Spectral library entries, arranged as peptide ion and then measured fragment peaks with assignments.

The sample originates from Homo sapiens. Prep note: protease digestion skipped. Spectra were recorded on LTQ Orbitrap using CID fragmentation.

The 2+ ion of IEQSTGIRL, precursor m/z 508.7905
215.139   219 = a(2)
221.961   63
243.134   339 = b(2)
288.203   296 = y(2)
334.086   211
347.192   59
352.097   61
362.793   774
363.790   280
371.193   207 = b(3)
378.722   228 = y(7)-H2O(2+)
379.083   61
380.803   481
381.800   190
387.727   194 = y(7)(2+)
396.087   414
401.286   72 = y(3)
425.231   72
434.238   75 = b(8)-H2O(2+)
434.713   106
436.735   84
443.243   260 = b(8)(2+)
446.288   60
452.721   179
458.224   59 = b(4)
458.309   329 = y(4)
462.656   182
462.782   176
463.030   72
464.299   64
464.530   75
464.781   115
464.902   70
465.047   79
480.760   127
481.025   157
486.455   86
488.218   67
490.266   588
490.722   362
490.783   249
491.260   131
491.345   177
491.733   118
492.051   64
493.765   69
494.041   64
494.382   73
497.468   66
499.226   61
499.268   390
499.556   103
499.725   86
499.781   389 = prec-H2O(2+)
500.215   60
500.278   552 = prec-NH3(2+)
517.693   73
517.728   64
518.376   58
519.299   76
525.629   60
526.667   74
526.748   202
526.843   62
527.708   59
527.935   63
529.336   66
532.889   60
533.297   78
539.730   73
541.262   65 = b(5)-H2O
544.710   130
545.592   67
546.324   63
547.960   60
550.406   97
552.207   66
559.273   78 = b(5)
559.358   207 = y(5)
571.309   68
572.477   61
579.959   62
610.367   73
627.318   119
628.342   136
628.678   134
629.013   86
646.389   500 = y(6)
670.375   155
683.863   329
696.849   71
728.430   138
729.374   116 = b(7)
739.349   77
774.447   999 = y(7)
787.423   96
798.433   81
885.475   59 = b(8)
886.453   69
903.489   74 = y(8)
Reliability: very high